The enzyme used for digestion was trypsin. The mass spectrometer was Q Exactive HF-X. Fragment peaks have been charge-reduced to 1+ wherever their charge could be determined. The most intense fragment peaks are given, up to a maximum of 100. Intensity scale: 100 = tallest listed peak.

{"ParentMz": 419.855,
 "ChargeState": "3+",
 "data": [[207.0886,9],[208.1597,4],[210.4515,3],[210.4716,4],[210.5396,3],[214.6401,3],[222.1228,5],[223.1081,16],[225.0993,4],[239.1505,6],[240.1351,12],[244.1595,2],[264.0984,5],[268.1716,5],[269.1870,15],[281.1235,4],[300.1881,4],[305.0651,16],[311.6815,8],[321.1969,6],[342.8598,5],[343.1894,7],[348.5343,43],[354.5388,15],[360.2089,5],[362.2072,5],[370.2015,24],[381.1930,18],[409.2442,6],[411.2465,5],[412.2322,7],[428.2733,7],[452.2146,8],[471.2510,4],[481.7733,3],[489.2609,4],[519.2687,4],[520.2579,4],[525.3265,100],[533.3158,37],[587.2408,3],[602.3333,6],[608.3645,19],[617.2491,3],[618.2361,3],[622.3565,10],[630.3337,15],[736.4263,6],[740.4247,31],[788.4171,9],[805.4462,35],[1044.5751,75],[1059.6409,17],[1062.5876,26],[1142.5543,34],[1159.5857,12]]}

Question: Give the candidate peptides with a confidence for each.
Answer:
  QKS(+79.97)QT(+79.97)PPRR | near certain, 99%

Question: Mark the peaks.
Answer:
y4 525.3265
y5-98 608.3645
b2-17 240.1351
y7-98^2 452.2146
y3 428.2733
b2-18 239.1505
y6-98 736.4263
y3-17 411.2465
y3^2 214.6401